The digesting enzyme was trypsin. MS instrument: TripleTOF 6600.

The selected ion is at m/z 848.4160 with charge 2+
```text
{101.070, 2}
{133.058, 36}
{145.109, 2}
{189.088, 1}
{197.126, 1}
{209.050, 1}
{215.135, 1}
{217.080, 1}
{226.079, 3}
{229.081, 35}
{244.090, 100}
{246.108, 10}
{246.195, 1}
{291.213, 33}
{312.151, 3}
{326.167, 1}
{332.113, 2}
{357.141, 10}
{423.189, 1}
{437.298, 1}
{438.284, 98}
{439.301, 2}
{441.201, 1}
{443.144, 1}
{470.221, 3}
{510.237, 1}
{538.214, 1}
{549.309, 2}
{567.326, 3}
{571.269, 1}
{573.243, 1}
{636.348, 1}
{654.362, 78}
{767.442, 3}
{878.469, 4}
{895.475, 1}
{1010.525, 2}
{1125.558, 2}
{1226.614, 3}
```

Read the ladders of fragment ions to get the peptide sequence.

The neutral mass of the precursor (m/z 848.4160, 2+) is 1694.817 Da.

y series (read from the C-terminus; start 19.018, water plus a proton):
y1 291.213: +272.195 = K(+144.10)
y2 438.284: +147.071 = F
y3 567.326: +129.042 = E
y4 654.362: +87.036 = S
y5 767.442: +113.080 = L/I
y7 1010.525: +243.083 = maybe D + Q, or E + N, or G + W; order not shown
y8 1125.558: +115.033 = D
y9 1226.614: +101.056 = T
From the final y ion to the full peptide (MH+): 469.21 = an unassigned stretch

b series read N-terminus first; origin at a proton (1.007):
b2 229.081: +228.074 = maybe M + P, or N + N; order not shown
b3 357.141: +128.060 = Q
b4 470.221: +113.080 = L/I
b5 571.269: +101.048 = T

So far the sequence reads (228.074 Da)QLTD(243.083 Da)LSEFK[+144.1021], with masses in place of the unread parts. L is written for L/I.

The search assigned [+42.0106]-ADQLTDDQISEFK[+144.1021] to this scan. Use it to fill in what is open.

- [+42.0106]-AD: calculated 228.075, observed 228.074
- DQ: calculated 243.086, observed 243.083
Total: 1694.812 Da calculated, 1694.817 Da from the precursor.

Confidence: 99%
Interpreted peaks: 291.213 (y1 +K[+144.1021]), 438.284 (y2 +F), 567.326 (y3 +E), 654.362 (y4 +S), 767.442 (y5 +I), 1010.525 (y7 +DQ), 1125.558 (y8 +D), 1226.614 (y9 +T), 229.081 (b2 +[+42.0106]-AD), 357.141 (b3 +Q), 470.221 (b4 +L), 571.269 (b5 +T), 549.309 (y3-18), 636.348 (y4-18), 878.469 (y6-17), 189.088 (internal TD-28), 217.080 (internal TD), 244.090 (internal DQ), 101.070 (immonium Q), 145.109 (whole tag)